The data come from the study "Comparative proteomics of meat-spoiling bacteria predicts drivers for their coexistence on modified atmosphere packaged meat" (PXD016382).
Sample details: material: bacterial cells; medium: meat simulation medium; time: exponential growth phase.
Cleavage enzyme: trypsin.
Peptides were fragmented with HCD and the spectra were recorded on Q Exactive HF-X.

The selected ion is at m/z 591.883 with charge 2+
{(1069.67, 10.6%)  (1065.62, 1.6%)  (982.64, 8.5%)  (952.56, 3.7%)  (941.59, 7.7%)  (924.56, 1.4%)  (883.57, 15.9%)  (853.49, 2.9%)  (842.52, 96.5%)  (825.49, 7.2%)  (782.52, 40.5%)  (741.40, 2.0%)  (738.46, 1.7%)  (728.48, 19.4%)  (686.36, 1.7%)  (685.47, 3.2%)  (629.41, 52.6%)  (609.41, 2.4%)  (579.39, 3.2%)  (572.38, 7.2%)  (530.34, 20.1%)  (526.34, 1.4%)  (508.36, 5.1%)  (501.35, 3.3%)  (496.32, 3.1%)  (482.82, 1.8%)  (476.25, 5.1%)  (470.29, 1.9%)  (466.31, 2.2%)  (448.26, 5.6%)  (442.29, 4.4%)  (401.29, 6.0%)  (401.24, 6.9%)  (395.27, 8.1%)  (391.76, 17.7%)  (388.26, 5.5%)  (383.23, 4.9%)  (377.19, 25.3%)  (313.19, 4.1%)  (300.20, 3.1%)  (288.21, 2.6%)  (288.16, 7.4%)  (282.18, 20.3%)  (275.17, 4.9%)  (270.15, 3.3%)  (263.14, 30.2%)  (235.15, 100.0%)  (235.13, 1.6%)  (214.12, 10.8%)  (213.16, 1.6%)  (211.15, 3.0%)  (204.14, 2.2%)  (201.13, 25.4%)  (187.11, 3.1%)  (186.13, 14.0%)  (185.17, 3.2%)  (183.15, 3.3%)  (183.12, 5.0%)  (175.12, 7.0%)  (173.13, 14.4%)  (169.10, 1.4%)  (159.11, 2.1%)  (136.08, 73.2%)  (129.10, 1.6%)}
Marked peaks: y8 = 782.52, b2 = 201.13, b3-H2O = 282.18, y8++ = 391.76, y9 = 883.57, a2 = 173.13, y2-H2O = 186.13, y11 = 1069.67, y10 = 982.64, internal PIAL = 395.27, internal SVT = 288.16, y6 = 572.38, b4 = 401.24, y4 = 388.26, internal PIALI = 508.36, b2-H2O = 183.12, y3 = 275.17, b4-H2O = 383.23, y9++ = 442.29, y5 = 501.35, internal SVT-H2O = 270.15, internal PIALIA = 579.39, y7 = 685.47, b3 = 300.20, y2-NH3 = 187.11, y2 = 204.14, y10-H2O++ = 482.82, y1-H2O = 129.10, y11-H2O++ = 526.34
Best hit: ISVTPIALIAGK
P(correct): 0.99
Not ruled out: none
Mods: none | Formula: C55H99N13O15 | Bonds covered: 10 of 11 | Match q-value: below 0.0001 | Residues whose order the peaks leave open: G11-K12